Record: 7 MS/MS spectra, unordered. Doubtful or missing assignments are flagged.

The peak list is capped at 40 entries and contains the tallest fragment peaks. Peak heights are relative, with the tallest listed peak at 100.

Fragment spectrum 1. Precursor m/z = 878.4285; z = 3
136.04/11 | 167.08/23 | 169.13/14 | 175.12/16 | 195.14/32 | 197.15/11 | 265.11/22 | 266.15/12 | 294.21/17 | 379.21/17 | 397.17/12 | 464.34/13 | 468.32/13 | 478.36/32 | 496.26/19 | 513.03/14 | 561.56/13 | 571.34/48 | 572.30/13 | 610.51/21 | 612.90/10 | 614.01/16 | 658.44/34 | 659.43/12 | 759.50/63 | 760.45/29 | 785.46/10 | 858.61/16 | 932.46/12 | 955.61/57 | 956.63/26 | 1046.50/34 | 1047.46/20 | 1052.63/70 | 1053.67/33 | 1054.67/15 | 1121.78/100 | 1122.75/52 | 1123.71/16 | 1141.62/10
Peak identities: none
Top hit: no peptide assigned

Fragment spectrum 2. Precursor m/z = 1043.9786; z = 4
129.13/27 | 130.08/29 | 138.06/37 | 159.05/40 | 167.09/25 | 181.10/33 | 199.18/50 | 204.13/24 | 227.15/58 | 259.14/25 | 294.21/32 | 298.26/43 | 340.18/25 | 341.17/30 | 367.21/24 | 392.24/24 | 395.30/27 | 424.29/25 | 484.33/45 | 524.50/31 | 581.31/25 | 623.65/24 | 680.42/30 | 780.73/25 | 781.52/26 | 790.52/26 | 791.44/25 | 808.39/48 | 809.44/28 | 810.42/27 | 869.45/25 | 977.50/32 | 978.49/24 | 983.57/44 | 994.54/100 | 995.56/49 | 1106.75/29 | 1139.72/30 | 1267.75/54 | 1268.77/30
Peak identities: none
Top hit: unassigned

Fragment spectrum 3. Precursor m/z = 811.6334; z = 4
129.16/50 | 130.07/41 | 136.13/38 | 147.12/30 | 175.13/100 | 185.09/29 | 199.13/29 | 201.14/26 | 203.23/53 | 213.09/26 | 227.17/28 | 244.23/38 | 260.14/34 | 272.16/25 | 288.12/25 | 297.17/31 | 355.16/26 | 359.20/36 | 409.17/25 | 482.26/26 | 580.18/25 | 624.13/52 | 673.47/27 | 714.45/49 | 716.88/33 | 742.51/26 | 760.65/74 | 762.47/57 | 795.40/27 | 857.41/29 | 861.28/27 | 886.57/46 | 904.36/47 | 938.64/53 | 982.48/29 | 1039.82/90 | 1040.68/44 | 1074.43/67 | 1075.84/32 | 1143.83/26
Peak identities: none
Top hit: not identified

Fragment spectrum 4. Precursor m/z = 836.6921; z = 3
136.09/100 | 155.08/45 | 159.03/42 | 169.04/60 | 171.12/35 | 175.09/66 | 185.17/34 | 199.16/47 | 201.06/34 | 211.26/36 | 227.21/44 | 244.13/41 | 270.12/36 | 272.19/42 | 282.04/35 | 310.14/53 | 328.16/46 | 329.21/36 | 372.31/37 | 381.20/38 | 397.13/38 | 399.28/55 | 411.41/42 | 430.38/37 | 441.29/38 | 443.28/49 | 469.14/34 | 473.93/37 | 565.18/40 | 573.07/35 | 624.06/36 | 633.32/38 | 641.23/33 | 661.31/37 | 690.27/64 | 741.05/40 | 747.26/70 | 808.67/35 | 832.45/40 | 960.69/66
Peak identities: none
Top hit: no confident match

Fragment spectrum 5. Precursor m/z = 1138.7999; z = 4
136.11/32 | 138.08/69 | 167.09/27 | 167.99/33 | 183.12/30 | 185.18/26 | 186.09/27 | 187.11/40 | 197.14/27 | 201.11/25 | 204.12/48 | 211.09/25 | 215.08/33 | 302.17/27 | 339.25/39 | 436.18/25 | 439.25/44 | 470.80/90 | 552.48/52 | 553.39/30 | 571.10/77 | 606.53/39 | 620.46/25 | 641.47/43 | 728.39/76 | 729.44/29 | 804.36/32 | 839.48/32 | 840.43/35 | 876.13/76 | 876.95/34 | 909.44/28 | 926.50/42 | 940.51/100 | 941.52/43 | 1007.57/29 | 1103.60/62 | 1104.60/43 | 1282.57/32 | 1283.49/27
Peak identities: none
Top hit: no reliable match

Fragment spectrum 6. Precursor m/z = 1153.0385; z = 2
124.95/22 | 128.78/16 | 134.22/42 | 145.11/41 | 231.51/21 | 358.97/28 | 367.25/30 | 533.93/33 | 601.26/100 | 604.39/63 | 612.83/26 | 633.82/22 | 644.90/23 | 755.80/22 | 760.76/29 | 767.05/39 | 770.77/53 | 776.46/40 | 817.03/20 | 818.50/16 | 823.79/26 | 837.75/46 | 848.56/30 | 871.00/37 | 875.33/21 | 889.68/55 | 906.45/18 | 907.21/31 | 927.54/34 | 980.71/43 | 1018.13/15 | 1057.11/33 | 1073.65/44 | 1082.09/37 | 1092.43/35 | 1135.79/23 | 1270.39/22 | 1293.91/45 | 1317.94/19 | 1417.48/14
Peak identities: none
Top hit: no confident match

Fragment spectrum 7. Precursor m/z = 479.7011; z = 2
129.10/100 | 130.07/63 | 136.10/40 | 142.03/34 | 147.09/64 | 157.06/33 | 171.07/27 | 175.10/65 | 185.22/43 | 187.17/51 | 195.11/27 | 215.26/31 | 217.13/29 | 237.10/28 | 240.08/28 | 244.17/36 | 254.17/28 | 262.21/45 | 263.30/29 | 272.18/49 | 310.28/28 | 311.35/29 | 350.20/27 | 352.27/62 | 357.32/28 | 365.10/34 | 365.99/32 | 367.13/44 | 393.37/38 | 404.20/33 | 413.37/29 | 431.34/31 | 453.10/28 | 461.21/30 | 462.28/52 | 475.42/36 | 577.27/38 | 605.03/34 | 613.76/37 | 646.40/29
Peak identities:
  129.10 y1-H2O
  147.09 y1
  187.17 a2
  215.26 b2
  262.21 y2
  393.37 y3
  461.21 b4-H2O
  577.27 y5
  646.40 y6-H3PO4
Top hit: LTS[+79.9663]PSMDK
Match confidence: fairly high
Elemental formula: C36H64N9O17PS

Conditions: Material from Mus musculus was analysed. What were the spectra measured on? Orbitrap Fusion Lumos. Low-resolution MS/MS; allow 0.5 m/z on fragment masses.